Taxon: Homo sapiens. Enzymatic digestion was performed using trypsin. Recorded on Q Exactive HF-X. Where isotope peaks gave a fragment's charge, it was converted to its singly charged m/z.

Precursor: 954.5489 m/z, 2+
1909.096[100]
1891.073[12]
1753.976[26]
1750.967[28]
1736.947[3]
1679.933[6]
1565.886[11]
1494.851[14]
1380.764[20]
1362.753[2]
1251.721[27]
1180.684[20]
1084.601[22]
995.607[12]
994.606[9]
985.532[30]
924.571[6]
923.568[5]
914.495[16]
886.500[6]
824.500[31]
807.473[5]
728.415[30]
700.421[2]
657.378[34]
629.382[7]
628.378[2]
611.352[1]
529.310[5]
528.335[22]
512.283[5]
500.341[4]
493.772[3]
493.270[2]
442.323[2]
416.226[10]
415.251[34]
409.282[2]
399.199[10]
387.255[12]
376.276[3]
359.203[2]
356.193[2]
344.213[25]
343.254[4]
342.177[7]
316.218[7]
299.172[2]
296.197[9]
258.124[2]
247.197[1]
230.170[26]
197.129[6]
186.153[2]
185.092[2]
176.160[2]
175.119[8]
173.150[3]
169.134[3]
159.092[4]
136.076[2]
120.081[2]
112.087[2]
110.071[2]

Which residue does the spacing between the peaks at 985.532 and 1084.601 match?
Between the peaks lies a gap of 99.069, matching valine (V), for which the residue mass is 99.068.

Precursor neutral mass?
1907.083 Da, obtained as 2 × (m/z − 1.00728).

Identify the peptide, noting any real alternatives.
  (+229.16)-NALEAWAVPVVLGPSR, 99%

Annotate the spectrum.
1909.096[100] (unknown)
1891.073[12] (unknown)
1753.976[26] (unknown)
1750.967[28] (unknown)
1736.947[3] (unknown)
1679.933[6] (unknown)
1565.886[11] (unknown)
1494.851[14] (unknown)
1380.764[20] (y13)
1362.753[2] (b11-NH3)
1251.721[27] (y12)
1180.684[20] (y11)
1084.601[22] (b8)
995.607[12] (unknown)
994.606[9] (y10)
985.532[30] (b7)
924.571[6] (unknown)
923.568[5] (y9)
914.495[16] (b6)
886.500[6] (a6)
824.500[31] (y8)
807.473[5] (y8-NH3)
728.415[30] (b5)
700.421[2] (a5)
657.378[34] (b4)
629.382[7] (a4)
628.378[2] (y6)
611.352[1] (y6-NH3)
529.310[5] (y5)
528.335[22] (b3)
512.283[5] (y5-NH3)
500.341[4] (a3)
493.772[3] (unknown)
493.270[2] (unknown)
442.323[2] (unknown)
416.226[10] (y4)
415.251[34] (b2)
409.282[2] (internal PVVL)
399.199[10] (y4-NH3)
387.255[12] (a2)
376.276[3] (unknown)
359.203[2] (y3)
356.193[2] (unknown)
344.213[25] (b1)
343.254[4] (unknown)
342.177[7] (y3-NH3)
316.218[7] (a1)
299.172[2] (unknown)
296.197[9] (internal VPV)
258.124[2] (internal AW)
247.197[1] (unknown)
230.170[26] (tag ion)
197.129[6] (internal VP)
186.153[2] (unknown)
185.092[2] (internal PS)
176.160[2] (unknown)
175.119[8] (y1)
173.150[3] (unknown)
169.134[3] (internal VP-CO)
159.092[4] (imm(W))
136.076[2] (unknown)
120.081[2] (unknown)
112.087[2] (imm(R-NH3))
110.071[2] (unknown)